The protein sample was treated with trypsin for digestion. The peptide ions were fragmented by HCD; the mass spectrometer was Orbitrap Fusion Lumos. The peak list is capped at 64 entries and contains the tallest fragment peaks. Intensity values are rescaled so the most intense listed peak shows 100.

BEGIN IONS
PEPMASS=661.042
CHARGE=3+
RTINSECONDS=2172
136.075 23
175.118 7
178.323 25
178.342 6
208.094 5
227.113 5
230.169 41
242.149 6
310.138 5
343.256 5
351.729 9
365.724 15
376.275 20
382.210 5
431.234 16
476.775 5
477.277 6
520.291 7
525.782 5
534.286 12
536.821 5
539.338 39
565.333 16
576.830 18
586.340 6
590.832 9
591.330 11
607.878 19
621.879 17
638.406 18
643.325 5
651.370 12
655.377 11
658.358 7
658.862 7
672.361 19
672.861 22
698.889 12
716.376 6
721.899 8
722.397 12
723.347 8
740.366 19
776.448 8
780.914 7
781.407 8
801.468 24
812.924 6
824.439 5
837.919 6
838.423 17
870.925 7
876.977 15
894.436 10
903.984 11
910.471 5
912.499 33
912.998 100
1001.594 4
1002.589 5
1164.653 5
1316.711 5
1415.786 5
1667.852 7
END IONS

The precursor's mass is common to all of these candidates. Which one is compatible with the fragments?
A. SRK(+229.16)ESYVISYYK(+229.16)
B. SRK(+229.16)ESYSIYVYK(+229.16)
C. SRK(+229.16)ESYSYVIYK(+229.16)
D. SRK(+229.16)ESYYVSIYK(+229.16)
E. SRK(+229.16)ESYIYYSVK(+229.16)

Option: B; peptide: SRK(+229.16)ESYSIYVYK(+229.16).

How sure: high
Peak annotations:
- Imm-Y, 136.08
- b2-NH3, 227.11
- tag ion, 230.17
- b4(2+), 365.72
- y1, 376.28
- b7-NH3(2+), 525.78
- b7(2+), 534.29
- y2, 539.34
- b8(2+), 590.83
- b8(2+) iso1, 591.33
- y3, 638.41
- parent-NH3(3+), 655.38
- b9(2+), 672.36
- b9(2+) iso1, 672.86
- b10(2+), 721.90
- b10(2+) iso1, 722.40
- y4, 801.47
- y6, 1001.59
- y6 iso1, 1002.59
- y7, 1164.65